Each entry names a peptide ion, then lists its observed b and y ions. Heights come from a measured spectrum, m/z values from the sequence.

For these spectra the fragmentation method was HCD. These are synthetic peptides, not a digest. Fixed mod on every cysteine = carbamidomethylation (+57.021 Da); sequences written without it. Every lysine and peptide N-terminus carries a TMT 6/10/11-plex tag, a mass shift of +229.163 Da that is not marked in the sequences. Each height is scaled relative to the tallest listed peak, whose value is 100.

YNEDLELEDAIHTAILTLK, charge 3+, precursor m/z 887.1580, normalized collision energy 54
376.276 -> 22.0 = y1
393.234 -> 17.0 = b1
489.360 -> 9.0 = y2
507.276 -> 15.0 = b2
590.407 -> 8.0 = y3
636.319 -> 15.0 = b3
703.492 -> 4.0 = y4
751.346 -> 100.0 = b4
864.430 -> 22.0 = b5
993.473 -> 30.0 = b6
1106.557 -> 4.0 = b7
1235.599 -> 2.0 = b8
1350.626 -> 8.0 = b9

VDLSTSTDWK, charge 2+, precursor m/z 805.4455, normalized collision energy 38
329.239 -> 28.0 = b1
376.276 -> 37.0 = y1
444.266 -> 93.0 = b2
557.350 -> 21.0 = b3
562.355 -> 100.0 = y2
644.382 -> 17.0 = b4
677.382 -> 10.0 = y3
745.429 -> 9.0 = b5
778.430 -> 7.0 = y4
832.461 -> 6.0 = b6
865.462 -> 9.0 = y5
933.509 -> 3.0 = b7
966.509 -> 8.0 = y6
1048.536 -> 39.0 = b8
1053.541 -> 12.0 = y7
1166.625 -> 10.0 = y8
1234.615 -> 3.0 = b9
1281.652 -> 9.0 = y9

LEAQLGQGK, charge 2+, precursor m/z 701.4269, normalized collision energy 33
343.254 -> 61.0 = b1
376.276 -> 25.0 = y1
433.297 -> 56.0 = y2
472.297 -> 93.0 = b2
543.334 -> 47.0 = b3
561.356 -> 28.0 = y3
618.377 -> 100.0 = y4
671.393 -> 87.0 = b4
731.461 -> 62.0 = y5
784.477 -> 48.0 = b5
841.498 -> 20.0 = b6
859.520 -> 26.0 = y6
930.557 -> 40.0 = y7
969.557 -> 19.0 = b7
1026.578 -> 7.0 = b8
1059.600 -> 40.0 = y8

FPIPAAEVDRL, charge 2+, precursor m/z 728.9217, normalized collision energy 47
132.102 -> 2.0 = y1
288.203 -> 76.0 = y2
377.239 -> 100.0 = b1
403.230 -> 5.0 = y3
474.291 -> 33.0 = b2
502.298 -> 16.0 = y4
587.375 -> 50.0 = b3
631.341 -> 3.0 = y5
702.378 -> 7.0 = y6
755.465 -> 10.0 = b5
773.415 -> 7.0 = y7
826.502 -> 6.0 = b6
870.468 -> 23.0 = y8
955.545 -> 4.0 = b7
983.552 -> 2.0 = y9
1080.605 -> 18.0 = y10
1169.640 -> 3.0 = b9

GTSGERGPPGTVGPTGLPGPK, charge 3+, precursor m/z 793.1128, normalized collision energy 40
237.168 -> 5.0 = y2^2
287.192 -> 4.0 = b1
314.205 -> 8.0 = y4^2
376.276 -> 10.0 = y1
388.239 -> 3.0 = b2
409.222 -> 6.0 = b6^2
437.733 -> 2.0 = b7^2
473.328 -> 34.0 = y2
475.271 -> 3.0 = b3
486.259 -> 2.0 = b8^2
530.350 -> 26.0 = y3
532.293 -> 3.0 = b4
534.785 -> 1.0 = b9^2
563.296 -> 2.0 = b10^2
613.820 -> 8.0 = b11^2
627.403 -> 100.0 = y4
661.335 -> 8.0 = b5
663.354 -> 7.0 = b12^2
691.865 -> 13.0 = b13^2
740.391 -> 2.0 = b14^2
752.440 -> 2.0 = y14^2
790.915 -> 10.0 = b15^2
817.437 -> 5.0 = b6
819.426 -> 28.0 = b16^2
859.002 -> 1.0 = y16^2
874.458 -> 3.0 = b7
875.968 -> 9.0 = b17^2
898.556 -> 2.0 = y7
953.005 -> 2.0 = b19^2
995.609 -> 3.0 = y8
1052.630 -> 4.0 = y9
1125.585 -> 1.0 = b10
1226.633 -> 3.0 = b11
1325.701 -> 2.0 = b12
1382.723 -> 4.0 = b13
1637.844 -> 2.0 = b16
1750.929 -> 2.0 = b17

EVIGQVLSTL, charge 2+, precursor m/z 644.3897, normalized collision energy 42
132.102 -> 6.0 = y1
233.150 -> 13.0 = y2
320.182 -> 1.0 = y3
359.213 -> 17.0 = b1
458.281 -> 38.0 = b2
571.365 -> 43.0 = b3
628.387 -> 32.0 = b4
756.445 -> 100.0 = b5
855.514 -> 27.0 = b6
968.598 -> 3.0 = b7